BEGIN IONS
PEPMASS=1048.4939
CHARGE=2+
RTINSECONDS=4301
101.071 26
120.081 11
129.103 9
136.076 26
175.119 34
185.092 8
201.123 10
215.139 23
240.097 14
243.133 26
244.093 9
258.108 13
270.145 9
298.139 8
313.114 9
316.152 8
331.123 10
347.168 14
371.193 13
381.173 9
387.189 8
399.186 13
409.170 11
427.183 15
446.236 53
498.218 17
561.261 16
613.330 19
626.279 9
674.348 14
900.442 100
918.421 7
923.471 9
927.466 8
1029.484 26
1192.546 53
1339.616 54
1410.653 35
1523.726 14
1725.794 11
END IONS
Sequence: IEQN(deam)SLAFYEPELDVGDR
Posterior probability: 95%
Modified residues: deamidation on N4 | Formula: C92H138N22O34 | Calculated mass: 2094.9746 Da | Intensity explained: 83% | Backbone bonds with an ion: 13 of 17 | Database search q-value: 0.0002 | Protein's organism: Drosophila melanogaster | Measured neutral mass: 2094.973 Da
Ions assigned: imm(Q) 101.071, imm(F) 120.081, imm(Y) 136.076, y1 175.119, int. SL 201.123, a2 215.139, int. EQ-H2O 240.097, b2 243.133, int. QN(deam) 244.093, int. EQ 258.108, int. N(deam)SL-H2O 298.139, int. QN(deam)S-H2O 313.114, int. N(deam)SL 316.152, int. QN(deam)S 331.123, y3 347.168, b3 371.193, int. N(deam)SLA 387.189, y4 446.236, y5 561.261, y6 674.348, y8 900.442, y16-H2O 2+ 918.421, y9 1029.484, y10 1192.546, y11 1339.616, y12 1410.653, y13 1523.726, y15 1725.794

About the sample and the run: Material from Drosophila melanogaster was analysed. Protein digestion was performed with trypsin. Fragment spectra were generated by HCD and measured on Q Exactive.